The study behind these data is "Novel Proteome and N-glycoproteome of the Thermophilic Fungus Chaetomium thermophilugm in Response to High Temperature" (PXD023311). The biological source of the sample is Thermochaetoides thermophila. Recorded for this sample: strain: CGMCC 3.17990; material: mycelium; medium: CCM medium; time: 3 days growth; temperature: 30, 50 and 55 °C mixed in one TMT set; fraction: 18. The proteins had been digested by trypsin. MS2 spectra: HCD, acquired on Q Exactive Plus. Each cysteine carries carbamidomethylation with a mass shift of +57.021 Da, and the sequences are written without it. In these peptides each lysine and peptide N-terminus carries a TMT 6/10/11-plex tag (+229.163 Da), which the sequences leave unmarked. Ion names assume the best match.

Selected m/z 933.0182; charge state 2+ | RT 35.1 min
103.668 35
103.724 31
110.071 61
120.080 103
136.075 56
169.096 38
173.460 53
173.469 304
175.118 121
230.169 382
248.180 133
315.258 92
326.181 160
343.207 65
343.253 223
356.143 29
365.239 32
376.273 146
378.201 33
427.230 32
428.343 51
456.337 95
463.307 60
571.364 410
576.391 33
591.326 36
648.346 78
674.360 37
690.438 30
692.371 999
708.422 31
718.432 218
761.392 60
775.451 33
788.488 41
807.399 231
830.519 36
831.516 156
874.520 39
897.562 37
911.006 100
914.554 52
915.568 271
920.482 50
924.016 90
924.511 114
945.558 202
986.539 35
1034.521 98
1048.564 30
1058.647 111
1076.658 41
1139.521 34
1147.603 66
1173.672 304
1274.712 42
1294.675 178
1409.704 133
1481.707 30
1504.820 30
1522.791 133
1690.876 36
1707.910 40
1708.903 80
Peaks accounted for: 175.118 (y1+); 343.207 (y3+); 591.326 (y5+); 692.371 (y6+); 807.399 (y7+); 920.482 (y8+); 1034.521 (y9+); 1147.603 (y10+); 1294.675 (y11+); 1409.704 (y12+); 1522.791 (y13+); 343.253 (b1+); 456.337 (b2+); 571.364 (b3+); 718.432 (b4+); 831.516 (b5+); 945.558 (b6+); 1058.647 (b7+); 1173.672 (b8+); 1274.712 (b9+); 326.181 (y3-NH3+); 427.230 (y4-NH3+); 674.360 (y6-H2O+); 1504.820 (b11-H2O+); 315.258 (a1+); 428.343 (a2+); 690.438 (a4+); 924.016 (p-H2O++); 924.511 (p-NH3++); 169.096 (internal-PA); 120.080 (F immonium); 230.169 (tag ion)
Match: LLDFINLN(+0.98)TFTPAR (prob. 99%)
PTMs: deamidation on N8
Formula: C84[13C]4H138N19[15N]O24
Theoretical neutral mass: 1864.0297 Da
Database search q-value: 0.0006
Protein match: L-ornithine N(5)-monooxygenase [NAD(P)H] (CTHT_0021170, G0S8B7)
Protein positions: 142-155
Observed mass: 1864.022 Da
Order not shown by the fragments: F10-T11, P12-A13